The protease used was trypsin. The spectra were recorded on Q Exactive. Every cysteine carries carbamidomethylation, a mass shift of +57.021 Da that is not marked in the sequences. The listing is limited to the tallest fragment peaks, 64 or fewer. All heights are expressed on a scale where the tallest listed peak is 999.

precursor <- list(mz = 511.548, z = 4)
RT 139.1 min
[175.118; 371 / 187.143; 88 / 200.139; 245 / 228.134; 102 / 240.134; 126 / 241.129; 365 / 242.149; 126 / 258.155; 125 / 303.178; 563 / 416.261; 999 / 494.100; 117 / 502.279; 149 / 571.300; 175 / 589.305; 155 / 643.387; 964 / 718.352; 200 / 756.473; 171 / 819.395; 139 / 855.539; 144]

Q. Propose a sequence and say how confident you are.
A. TRPFSETLQKVLGGLIQR
Probability: 99%

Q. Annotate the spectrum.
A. {"y1": 175.12, "internal LGG": 228.13, "b2-NH3": 241.13, "internal LQ": 242.15, "b2": 258.16, "y2": 303.18, "y3": 416.26, "b4": 502.28, "b5-H2O": 571.30, "b5": 589.31, "y6": 643.39, "b6": 718.35, "y7": 756.47, "b7": 819.40, "y8": 855.54}